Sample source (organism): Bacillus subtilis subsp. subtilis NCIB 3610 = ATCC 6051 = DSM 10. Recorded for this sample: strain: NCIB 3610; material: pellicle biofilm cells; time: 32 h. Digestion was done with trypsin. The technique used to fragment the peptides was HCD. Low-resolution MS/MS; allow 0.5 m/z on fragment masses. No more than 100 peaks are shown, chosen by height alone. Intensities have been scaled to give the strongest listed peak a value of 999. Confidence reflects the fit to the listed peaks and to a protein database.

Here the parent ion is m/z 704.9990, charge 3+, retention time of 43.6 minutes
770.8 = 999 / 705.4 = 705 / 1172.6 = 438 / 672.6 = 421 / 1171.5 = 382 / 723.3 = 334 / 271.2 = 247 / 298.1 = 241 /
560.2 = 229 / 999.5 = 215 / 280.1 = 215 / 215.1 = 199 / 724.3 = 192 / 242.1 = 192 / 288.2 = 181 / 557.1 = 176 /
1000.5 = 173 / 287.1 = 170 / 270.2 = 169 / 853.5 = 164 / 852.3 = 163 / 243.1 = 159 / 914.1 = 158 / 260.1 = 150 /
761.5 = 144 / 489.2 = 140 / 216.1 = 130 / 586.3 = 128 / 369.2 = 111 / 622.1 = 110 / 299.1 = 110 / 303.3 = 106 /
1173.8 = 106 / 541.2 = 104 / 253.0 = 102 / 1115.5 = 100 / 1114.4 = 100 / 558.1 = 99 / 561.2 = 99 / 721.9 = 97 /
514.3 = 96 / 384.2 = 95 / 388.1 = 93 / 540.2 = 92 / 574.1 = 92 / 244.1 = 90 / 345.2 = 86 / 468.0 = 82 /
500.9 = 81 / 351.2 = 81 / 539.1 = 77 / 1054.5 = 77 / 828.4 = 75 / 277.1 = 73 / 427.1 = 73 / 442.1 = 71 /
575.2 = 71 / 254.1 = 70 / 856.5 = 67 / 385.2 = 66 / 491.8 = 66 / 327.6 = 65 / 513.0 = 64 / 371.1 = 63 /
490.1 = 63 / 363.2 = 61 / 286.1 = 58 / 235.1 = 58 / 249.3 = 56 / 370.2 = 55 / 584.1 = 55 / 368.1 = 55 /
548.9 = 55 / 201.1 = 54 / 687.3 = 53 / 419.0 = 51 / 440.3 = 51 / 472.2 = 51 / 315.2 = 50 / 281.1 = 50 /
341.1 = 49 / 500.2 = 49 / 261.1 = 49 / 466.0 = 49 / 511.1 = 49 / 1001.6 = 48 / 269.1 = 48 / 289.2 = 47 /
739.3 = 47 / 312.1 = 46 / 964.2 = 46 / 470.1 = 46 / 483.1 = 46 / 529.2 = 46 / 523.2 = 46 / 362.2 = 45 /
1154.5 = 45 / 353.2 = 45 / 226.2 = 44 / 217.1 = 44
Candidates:
  WTNGDPVTAGDFEYAWKR - firm, 99%
Elemental formula: C97H133N25O29; Matched intensity: 41%; Bond coverage: 13 of 17; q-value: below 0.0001; Organism: Bacillus subtilis; Measured neutral mass: 2111.975 Da
Interpreted peaks: 303.3 -> y2 +KR; 489.2 -> y3 +W; 560.2 -> y4 +A; 723.3 -> y5 +Y; 852.3 -> y6 +E; 1171.5 -> y9 +GDF; 586.3 -> y9^2+; 622.1 -> y10^2+ +A; 672.6 -> y11^2+ +T; 721.9 -> y12^2+ +V; 770.8 -> y13^2+ +P; 856.5 -> y15^2+ +GD; 964.2 -> y17^2+ +TN; 288.2 -> b2 +WT; 574.1 -> b5 +NGD; 761.5 -> y13-H2O^2+; 270.2 -> b2-H2O; 384.2 -> b3-H2O; 442.1 -> b4-NH3; 557.1 -> b5-NH3; 260.1 -> a2; 999.5 -> y7 or b10; 1114.4 -> b11 or y8; 490.1 -> y3 isotope; 561.2 -> y4 isotope; 724.3 -> y5 isotope